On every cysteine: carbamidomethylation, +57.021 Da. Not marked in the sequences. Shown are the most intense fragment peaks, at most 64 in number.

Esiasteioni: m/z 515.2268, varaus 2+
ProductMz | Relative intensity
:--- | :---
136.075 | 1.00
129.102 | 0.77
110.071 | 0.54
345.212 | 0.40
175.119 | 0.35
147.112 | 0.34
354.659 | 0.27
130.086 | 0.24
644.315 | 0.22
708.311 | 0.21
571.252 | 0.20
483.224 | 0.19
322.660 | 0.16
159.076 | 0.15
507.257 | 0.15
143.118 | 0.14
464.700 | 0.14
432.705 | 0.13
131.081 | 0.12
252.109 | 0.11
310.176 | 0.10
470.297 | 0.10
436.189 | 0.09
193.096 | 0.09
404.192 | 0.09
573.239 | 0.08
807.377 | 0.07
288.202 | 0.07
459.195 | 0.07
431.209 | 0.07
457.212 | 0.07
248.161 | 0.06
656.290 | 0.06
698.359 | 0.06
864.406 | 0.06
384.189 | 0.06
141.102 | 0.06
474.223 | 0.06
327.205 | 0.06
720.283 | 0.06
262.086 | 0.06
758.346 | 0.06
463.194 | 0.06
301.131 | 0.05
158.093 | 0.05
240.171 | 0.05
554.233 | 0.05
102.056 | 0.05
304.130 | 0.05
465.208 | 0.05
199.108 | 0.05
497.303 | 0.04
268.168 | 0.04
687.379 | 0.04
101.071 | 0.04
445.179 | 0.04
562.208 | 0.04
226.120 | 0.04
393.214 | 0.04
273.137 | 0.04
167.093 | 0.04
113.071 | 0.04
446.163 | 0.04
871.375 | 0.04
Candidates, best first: {"TGYHNM(ox)YK": "near certain, 99%"}
Modified residues: oxidation on M6; Theoretical neutral mass: 1028.4386 Da; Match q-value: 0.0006; Measured neutral mass: 1028.439 Da; Order not shown by the fragments: none
Fragment assignments:
  110.071 H immonium
  129.102 y1-18
  130.086 y1-17
  131.081 a2
  136.075 Y immonium
  147.112 y1
  159.076 b2
  252.109 int(HN)
  262.086 int(NM(ox))
  301.131 int(YH)
  304.130 b3-18
  310.176 y2
  322.660 y5-64(2+)
  354.659 y5(2+)
  393.214 y3-64
  404.192 y6-64(2+)
  432.705 y7-64(2+)
  436.189 y6(2+)
  457.212 y3
  459.195 b4
  464.700 y7(2+)
  483.224 p-64(2+)
  507.257 y4-64
  554.233 y4-17
  562.208 int(YHNM(ox))
  571.252 y4
  573.239 b5
  644.315 y5-64
  708.311 y5
  720.283 b6
  807.377 y6-64
  871.375 y6

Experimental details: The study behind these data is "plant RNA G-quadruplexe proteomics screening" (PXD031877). The sample was prepared from Arabidopsis thaliana. The peptides come from proteins digested with trypsin. Instrument of acquisition: Q Exactive HF-X.